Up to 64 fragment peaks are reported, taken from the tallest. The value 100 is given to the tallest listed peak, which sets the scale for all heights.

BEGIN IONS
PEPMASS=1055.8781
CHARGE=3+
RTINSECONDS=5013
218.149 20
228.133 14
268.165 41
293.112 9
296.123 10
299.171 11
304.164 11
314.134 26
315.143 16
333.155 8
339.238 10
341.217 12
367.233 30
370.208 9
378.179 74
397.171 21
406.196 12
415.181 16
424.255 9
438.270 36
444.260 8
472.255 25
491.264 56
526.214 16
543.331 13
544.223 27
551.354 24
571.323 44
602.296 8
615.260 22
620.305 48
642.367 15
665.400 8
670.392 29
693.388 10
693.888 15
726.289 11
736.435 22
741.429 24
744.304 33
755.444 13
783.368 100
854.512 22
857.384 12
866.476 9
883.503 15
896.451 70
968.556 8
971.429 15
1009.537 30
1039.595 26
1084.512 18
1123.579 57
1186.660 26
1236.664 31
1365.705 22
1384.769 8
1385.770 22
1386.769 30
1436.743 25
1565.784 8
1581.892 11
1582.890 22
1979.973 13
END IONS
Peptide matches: {"FGVPAVVAINAFPTDTEAELNLLYELC(cam)AK": "99%"}
Modifications: carbamidomethylation on C27
Elemental formula: C145H225N33O44S
Calculated monoisotopic mass: 3164.6104 Da
Mass error: +0.7 ppm
Share of listed intensity explained: 76%
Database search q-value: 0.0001
Neutral mass: 3164.612 Da
Stretches of unproven order: F1-V3, P4-A5, P13-T14, D15-T16, A28-K29
What each peak is: y(2) = 218.149; IN internal = 228.133; VPA internal = 268.165; YE internal = 293.112; PTD-H2O internal = 296.123; AIN internal = 299.171; b(3) = 304.164; PTD internal = 314.134; NAF internal = 333.155; LNL internal = 341.217; VPAV internal = 367.233; AINA internal = 370.208; y(3) = 378.179; LYE internal = 406.196; PTDT internal = 415.181; PAVVA internal = 438.270; a(5) = 444.260; b(5) = 472.255; y(4) = 491.264; a(6) = 543.331; PTDTE internal = 544.223; PAVVAI internal = 551.354; b(6) = 571.323; y(5)-H2O = 602.296; PTDTEA internal = 615.260; y(5) = 620.305; b(7) = 670.392; b(8) = 741.429; y(6) = 783.368; b(9) = 854.512; y(7) = 896.451; b(10) = 968.556; y(8) = 1009.537; b(11) = 1039.595; y(9) = 1123.579; b(12) = 1186.660; y(10) = 1236.664; y(11) = 1365.705; b(14) = 1384.769; y(12) = 1436.743; y(13) = 1565.784; y(17) = 1979.973

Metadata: The material is from Moorella thermoacetica ATCC 39073. Sample details: strain: ATCC 39073; material: spores; treatment: sporulation at 55 °C; medium: meat liver agar; extract: total spore protein extract. The protease used was trypsin. These are HCD spectra acquired on Exactive Plus.